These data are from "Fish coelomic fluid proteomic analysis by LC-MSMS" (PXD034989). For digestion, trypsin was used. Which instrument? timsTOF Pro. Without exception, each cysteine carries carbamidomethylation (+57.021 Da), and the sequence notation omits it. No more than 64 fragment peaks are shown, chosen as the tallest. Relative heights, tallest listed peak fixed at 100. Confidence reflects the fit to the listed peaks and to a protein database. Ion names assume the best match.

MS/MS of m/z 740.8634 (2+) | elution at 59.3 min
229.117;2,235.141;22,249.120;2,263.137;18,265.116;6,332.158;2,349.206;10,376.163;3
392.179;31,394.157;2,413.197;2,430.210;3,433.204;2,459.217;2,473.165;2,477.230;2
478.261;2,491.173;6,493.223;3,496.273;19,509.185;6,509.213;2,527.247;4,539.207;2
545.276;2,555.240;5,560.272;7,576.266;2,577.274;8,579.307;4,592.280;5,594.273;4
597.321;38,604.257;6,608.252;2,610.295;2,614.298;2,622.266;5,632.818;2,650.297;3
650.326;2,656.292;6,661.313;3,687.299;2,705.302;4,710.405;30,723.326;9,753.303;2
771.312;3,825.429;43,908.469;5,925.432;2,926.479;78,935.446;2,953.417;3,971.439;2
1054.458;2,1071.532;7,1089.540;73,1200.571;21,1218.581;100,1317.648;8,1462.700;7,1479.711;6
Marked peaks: 229.117: VE internal, 235.141: a2+, 249.120: TF internal, 263.137: b2+, 265.116: YT internal, 349.206: y3+, 392.179: b3+, 394.157: EYT internal, 477.230: DITF internal, 478.261: y4-H2O+, 493.223: VEYT internal, 496.273: y4+, 509.185: EYTD internal, 527.247: a4+, 545.276: y9++, 555.240: b4+, 579.307: y5-H2O+, 597.321: y5+, 650.326: y11-H2O++, 656.292: b5+, 710.405: y6+, 753.303: b6-H2O+, 771.312: b6+, 825.429: y7+, 908.469: y8-H2O+, 926.479: y8+, 1071.532: y9-H2O+, 1089.540: y9+, 1200.571: y10-H2O+, 1218.581: y10+, 1317.648: y11+
Top hit: YVEYTDITFTTK (high, 99%)
Modified residues: none | Monoisotopic mass: 1479.7133 Da | Precursor error: -0.7 ppm | Intensity explained: 83% | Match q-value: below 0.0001 | Neutral mass: 1479.712 Da